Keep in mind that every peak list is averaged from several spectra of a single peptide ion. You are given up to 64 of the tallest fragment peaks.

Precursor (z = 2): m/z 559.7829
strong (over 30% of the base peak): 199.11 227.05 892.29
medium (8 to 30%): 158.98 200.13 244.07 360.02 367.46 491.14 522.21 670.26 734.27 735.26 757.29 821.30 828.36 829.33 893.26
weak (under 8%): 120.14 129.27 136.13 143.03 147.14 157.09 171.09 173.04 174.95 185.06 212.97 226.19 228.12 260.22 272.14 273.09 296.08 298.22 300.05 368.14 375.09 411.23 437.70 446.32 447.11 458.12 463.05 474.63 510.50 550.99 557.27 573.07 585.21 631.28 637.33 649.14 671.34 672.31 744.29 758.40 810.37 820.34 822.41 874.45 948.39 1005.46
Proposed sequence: LIASPDM(ox)MPK
How sure: 0.90
Runners-up: LIASPDMM(ox)PK (prob. 0.05)
Chemical formula: C48H83N11O15S2 | Theoretical neutral mass: 1117.5512 Da | Backbone bonds with an ion: 9 of 9 | Order not shown by the fragments: none
What each peak is, assuming the first:
- 147.14: y1
- 199.11: a2
- 226.19: y2-H2O
- 227.05: b2
- 244.07: y2
- 298.22: b3
- 367.46: y6^2+
- 375.09: y3
- 411.23: y7^2+
- 522.21: y4
- 637.33: y5
- 734.27: y6
- 735.26: y6 M+1
- 744.29: b7
- 821.30: y7
- 822.41: y7 M+1
- 892.29: y8
- 893.26: y8 M+1
- 1005.46: y9

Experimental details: The biological source of the sample is Zea mays. For these spectra the fragmentation method was HCD. Fragment masses are of low resolution, good to about 0.5 m/z.